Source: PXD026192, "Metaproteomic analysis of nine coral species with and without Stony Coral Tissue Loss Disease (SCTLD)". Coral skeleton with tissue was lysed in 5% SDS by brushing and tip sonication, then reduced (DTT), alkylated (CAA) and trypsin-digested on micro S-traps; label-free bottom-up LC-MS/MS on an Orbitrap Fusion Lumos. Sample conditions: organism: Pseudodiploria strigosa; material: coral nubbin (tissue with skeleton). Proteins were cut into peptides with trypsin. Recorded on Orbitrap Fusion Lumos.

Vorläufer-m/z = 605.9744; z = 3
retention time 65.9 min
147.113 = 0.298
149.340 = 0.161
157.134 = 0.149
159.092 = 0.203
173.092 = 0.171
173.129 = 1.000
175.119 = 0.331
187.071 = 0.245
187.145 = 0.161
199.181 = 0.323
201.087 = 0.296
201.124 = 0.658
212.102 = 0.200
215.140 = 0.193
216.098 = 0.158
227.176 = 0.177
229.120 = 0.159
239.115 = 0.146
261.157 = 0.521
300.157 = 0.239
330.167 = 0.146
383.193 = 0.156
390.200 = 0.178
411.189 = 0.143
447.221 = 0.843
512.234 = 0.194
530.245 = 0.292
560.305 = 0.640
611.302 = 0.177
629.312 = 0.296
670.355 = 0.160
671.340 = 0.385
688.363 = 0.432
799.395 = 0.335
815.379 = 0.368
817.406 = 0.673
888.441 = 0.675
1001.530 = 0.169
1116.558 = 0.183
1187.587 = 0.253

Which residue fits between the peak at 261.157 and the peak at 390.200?
Gap 129.043: glutamate (E), residue mass 129.043.

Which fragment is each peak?
y1 +K	147.113
y3 +GG	261.157
y4 +E	390.200
y5 +G	447.221
y6 +L	560.305
y7 +Q	688.363
y11	1116.558
y12 +A	1187.587
b2 +SL	201.124
b3 +E	330.167
b5 +AE	530.245
b6 +V	629.312
y7-H2O	670.355
y7-NH3	671.340
y16-H2O^2	799.395
b4-H2O	383.193
b5-H2O	512.234
b6-H2O	611.302
a2	173.129
int(EA-CO)	173.092
int(AD)	187.071
int(EA)	201.087
int(EV)	229.120
int(AEV)	300.157

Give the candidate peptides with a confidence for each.
SLEAEVAELADQLGEGGK
Match probability: 0.99

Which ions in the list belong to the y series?
y1, y3, y4, y5, y6, y7, y11 and y12.

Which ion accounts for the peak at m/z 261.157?
The peak at m/z 261.157 comes from y3, that is, the last 3 residues (GGK), charge 1+.

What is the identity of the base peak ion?
m/z: 173.129 | Ion: a2 | Description: the first 2 residues (SL), charge 1+, minus CO